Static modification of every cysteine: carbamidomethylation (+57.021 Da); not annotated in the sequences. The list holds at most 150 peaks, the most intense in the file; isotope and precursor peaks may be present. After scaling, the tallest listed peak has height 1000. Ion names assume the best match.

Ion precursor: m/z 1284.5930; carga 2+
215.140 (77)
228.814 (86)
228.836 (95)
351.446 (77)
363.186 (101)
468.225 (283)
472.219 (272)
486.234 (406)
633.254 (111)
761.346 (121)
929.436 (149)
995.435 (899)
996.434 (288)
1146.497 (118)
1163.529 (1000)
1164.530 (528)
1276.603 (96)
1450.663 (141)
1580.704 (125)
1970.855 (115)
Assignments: y(10) at 1163.529 | y(8) at 995.435 | y(10) iso1 at 1164.530 | b(4) at 486.234 | y(8) iso1 at 996.434 | b(4)-18 at 468.225 | internal WGID at 472.219 | y(13) at 1450.663 | internal PYENEK at 761.346 | y(10)-17 at 1146.497 | internal PYENE at 633.254 | y(3) at 363.186 | y(11) at 1276.603 | a(2) at 215.140
Best hit: EIWGIDQFESSLPAPYENEKSE - 90%
Mods: none
Precursor error: +0.4 ppm
Explained intensity: 87%
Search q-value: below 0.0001
Protein: Alpha-1,4 glucan phosphorylase (pygl-1, Q9N5U1)
Protein positions: 861-882
Residues the ladder does not order: E1-G4, I5-E9, P13-A14, P15-E19, K20-E22

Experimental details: Sampled organism(s): Caenorhabditis elegans. Sample details: material: whole animals, neuronal proteins labelled by TurboID; genotype: pan-neuronal pkc-1(A160E) gain of function; pan-neuronal TurboID; time: young adult; extract: streptavidin-enriched proteins, total peptides. Proteins were subjected to digestion with trypsin. Precursors were fragmented using HCD; instrument: Q Exactive HF.